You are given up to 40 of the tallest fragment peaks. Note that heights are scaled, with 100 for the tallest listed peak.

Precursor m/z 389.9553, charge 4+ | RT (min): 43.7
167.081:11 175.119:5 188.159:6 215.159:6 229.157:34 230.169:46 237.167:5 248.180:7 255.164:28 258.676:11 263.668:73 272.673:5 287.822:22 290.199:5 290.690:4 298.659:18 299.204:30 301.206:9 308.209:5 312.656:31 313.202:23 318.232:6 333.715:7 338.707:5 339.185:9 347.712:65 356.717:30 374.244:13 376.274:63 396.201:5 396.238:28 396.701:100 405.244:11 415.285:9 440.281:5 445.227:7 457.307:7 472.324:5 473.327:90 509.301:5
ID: (+229.16)-ARS(+79.97)VS(+79.97)PPPK(+229.16), 99%
Mods: a TMT 6/10/11-plex tag on the N-terminus, phosphorylation on S3, phosphorylation on S5 and a TMT 6/10/11-plex tag on K9
Molecular formula: C57[13C]8H113N15[15N]2O22P2
Calculated monoisotopic mass: 1555.7930 Da
Backbone bonds with an ion: 5 of 8
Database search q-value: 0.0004
Observed mass: 1555.792 Da
Order not fixed by the main ion series: V4-P7
Fragment assignments: [(396.701, "b5-H3PO4 2+"), (473.327, "y2"), (263.668, "b3-H3PO4 2+"), (376.274, "y1"), (230.169, "cleaved tag"), (229.157, "b2 2+"), (312.656, "b3 2+"), (313.202, "b4-H3PO4 2+"), (301.206, "b1"), (457.307, "b2"), (445.227, "b6-H3PO4 2+"), (440.281, "b2-NH3"), (237.167, "y2 2+")]

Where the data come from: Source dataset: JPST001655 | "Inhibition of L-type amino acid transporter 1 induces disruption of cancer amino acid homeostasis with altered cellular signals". Organism(s): Homo sapiens. Conditions of this sample: material: biliary tract cancer cells; strain: KKU-055; time: 30 min; extract: Fe(III)-IMAC phosphopeptide enrichment. The digestion used trypsin. The mass spectrometer was Q Exactive.